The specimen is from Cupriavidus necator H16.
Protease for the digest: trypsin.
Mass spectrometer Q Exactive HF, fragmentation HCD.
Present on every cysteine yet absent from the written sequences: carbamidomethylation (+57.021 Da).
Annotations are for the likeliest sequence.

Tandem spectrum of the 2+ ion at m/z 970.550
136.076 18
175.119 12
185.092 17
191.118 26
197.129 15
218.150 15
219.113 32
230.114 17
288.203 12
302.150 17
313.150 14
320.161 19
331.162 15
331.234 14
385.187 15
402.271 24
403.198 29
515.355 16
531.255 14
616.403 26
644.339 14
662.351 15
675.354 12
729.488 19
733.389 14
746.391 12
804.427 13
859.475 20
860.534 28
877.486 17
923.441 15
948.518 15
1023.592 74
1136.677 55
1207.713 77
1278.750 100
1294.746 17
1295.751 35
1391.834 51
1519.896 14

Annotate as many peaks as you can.
imm(Y) = 136.076; a2 = 191.118; y2 = 218.150; b2 = 219.113; int. TQ = 230.114; b3-H2O = 302.150; int. TTQ-H2O = 313.150; b3 = 320.161; int. TTQ = 331.162; y3 = 331.234; y4 = 402.271; b4-H2O = 403.198; y5 = 515.355; b5-H2O = 531.255; y6 = 616.403; b6-H2O = 644.339; b6 = 662.351; y7 = 729.488; b7 = 733.389; b8 = 804.427; y8 = 860.534; y9 = 1023.592; y10 = 1136.677; y11 = 1207.713; y12 = 1278.750; y13 = 1391.834; y14 = 1519.896

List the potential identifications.
AFTTQLAALYMLTLALAK
ID confidence: 0.99

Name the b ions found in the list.
b2, b3, b6, b7 and b8.